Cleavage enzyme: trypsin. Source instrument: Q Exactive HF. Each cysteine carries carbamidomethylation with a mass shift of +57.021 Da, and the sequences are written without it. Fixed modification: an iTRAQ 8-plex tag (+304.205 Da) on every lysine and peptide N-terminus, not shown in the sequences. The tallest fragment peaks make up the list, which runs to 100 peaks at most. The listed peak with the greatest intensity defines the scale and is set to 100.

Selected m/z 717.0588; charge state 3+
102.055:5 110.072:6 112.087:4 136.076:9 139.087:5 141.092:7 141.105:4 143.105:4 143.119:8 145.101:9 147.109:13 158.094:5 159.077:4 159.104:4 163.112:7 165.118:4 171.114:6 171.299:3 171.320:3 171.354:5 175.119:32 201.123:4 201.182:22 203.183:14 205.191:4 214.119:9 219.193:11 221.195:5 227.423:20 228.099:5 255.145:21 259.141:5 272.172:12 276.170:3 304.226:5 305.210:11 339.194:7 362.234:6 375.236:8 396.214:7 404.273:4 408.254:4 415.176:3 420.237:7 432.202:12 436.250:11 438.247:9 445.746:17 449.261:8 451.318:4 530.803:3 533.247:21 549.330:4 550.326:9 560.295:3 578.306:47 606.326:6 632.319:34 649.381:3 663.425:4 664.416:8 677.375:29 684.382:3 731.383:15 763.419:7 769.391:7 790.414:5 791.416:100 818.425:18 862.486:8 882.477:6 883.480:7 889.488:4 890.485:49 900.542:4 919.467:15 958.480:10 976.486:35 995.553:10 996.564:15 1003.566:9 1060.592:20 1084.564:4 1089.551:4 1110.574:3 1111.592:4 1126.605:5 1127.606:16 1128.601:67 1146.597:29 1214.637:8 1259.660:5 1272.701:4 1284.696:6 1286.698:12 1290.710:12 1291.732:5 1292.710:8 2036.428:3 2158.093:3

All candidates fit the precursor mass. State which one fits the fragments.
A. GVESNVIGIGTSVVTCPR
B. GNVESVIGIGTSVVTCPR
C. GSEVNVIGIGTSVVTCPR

Best fit: C
Per candidate, the matched b and y ions number 18 for A, 17 for B and 20 for C.

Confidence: secure
Ions assigned: y1 (175.119), y2 (272.172), y3 (432.202), y4 (533.247), y5 (632.319), y6 (731.383), y7 (818.425), y8 (919.467), y9 (976.486), y10 (1089.551), y11 (1146.597), y12 (1259.660), b1 (362.234), b2 (449.261), b3 (578.306), b4 (677.375), b5 (791.416), b6 (890.485), b7 (1003.566), b8 (1060.592), y1-NH3 (158.094), y2-NH3 (255.145), y3-NH3 (415.176), y9-H2O (958.480), y11-H2O (1128.601), b3-H2O (560.295), a4 (649.381), a5 (763.419), a6 (862.486), IG-CO internal (143.119), GT internal (159.077), IG internal (171.114), VT internal (201.123), VN internal (214.119), imm E (102.055), imm R-NH3 (112.087), intact tag (305.210)